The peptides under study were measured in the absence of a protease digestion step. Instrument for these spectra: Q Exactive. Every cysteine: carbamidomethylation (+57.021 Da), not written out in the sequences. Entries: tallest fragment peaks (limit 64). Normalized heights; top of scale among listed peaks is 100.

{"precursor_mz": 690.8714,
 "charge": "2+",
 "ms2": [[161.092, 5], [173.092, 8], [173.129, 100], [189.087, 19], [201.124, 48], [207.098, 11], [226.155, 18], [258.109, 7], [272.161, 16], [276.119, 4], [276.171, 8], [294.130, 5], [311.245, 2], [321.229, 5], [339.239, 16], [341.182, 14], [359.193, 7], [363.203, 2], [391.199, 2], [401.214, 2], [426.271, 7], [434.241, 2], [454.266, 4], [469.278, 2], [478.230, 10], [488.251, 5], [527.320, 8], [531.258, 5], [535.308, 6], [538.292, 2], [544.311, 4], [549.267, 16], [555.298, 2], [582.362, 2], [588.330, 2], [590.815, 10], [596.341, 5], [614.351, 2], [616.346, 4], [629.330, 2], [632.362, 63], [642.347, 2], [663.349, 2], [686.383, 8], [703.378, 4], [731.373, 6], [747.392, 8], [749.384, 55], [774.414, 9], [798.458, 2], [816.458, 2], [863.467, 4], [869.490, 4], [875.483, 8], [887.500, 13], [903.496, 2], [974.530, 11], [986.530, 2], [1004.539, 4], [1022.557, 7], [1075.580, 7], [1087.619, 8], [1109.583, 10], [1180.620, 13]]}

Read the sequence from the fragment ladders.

Precursor m/z = 690.8714, charge = 2+, neutral mass = 1379.728 Da.

Starting from water plus a proton (19.018), the y series reads from the C-terminus:
y2 207.098: +188.080 = a gap that fits G + M, or S + T (order open)
y3 294.130: +87.032 = S
y5 535.308: +241.178 = a gap that fits K + L/I (order open)
y6 632.362: +97.054 = P
y7 747.392: +115.030 = D
y8 875.483: +128.091 = K
y9 1022.557: +147.074 = F
y10 1109.583: +87.026 = S
y11 1180.620: +71.037 = A
Going from the last y ion to the whole peptide (MH+): 200.12 = a gap that fits L/I + S, or T + V (order open)

For the b series, read from the N-terminus and start from a proton (1.007):
b2 201.124: +200.117 = a gap that fits L/I + S, or T + V (order open)
b3 272.161: +71.037 = A
b4 359.193: +87.032 = S
b ion 749.384: +390.191 = a gap, not read here
b ion 974.530: +225.146 = a gap that fits K + P (order open)
b ion 1087.619: +113.089 = L/I
Between the last b ion and the whole peptide (MH+ - H2O): 275.11 = a gap that fits M(+15.99) + Q (order open)

Across the two ladders, b 974.530 to the complement of y 535.308: 128.10 = K

These singly charged ions give only part of the sequence: (200.117 Da)ASFKDPKLS(188.080 Da). Read L as L or I.

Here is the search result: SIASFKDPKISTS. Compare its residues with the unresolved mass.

200.117: SI, 200.116 by calculation
188.080: TS, 188.080 by calculation
Peptide mass: 1379.730 Da (calculated).

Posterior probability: 0.99
Interpreted peaks: a2 = 173.13, y2-18 = 189.09, b2 = 201.12, y2 = 207.10, internal PK = 226.16, b3 = 272.16, y3-18 = 276.12, internal FK = 276.17, y3 = 294.13, internal PKI = 339.24, b4-18 = 341.18, b4 = 359.19, internal SFK = 363.20, internal FKD = 391.20, internal PKIS = 426.27, internal ASFK = 434.24, internal DPKI = 454.27, internal KDPK = 469.28, internal SFKD = 478.23, b5-18 = 488.25, internal PKIST = 527.32, y5 = 535.31, b10(2+) = 544.31, y10(2+) = 555.30, y11(2+) = 590.82, y6-18 = 614.35, b6-18 = 616.35, y6 = 632.36, b7-18 = 731.37, y7 = 747.39, b7 = 749.38, y8 = 875.48, b9 = 974.53, y9-18 = 1004.54, y9 = 1022.56, b10 = 1087.62, y10 = 1109.58, y11 = 1180.62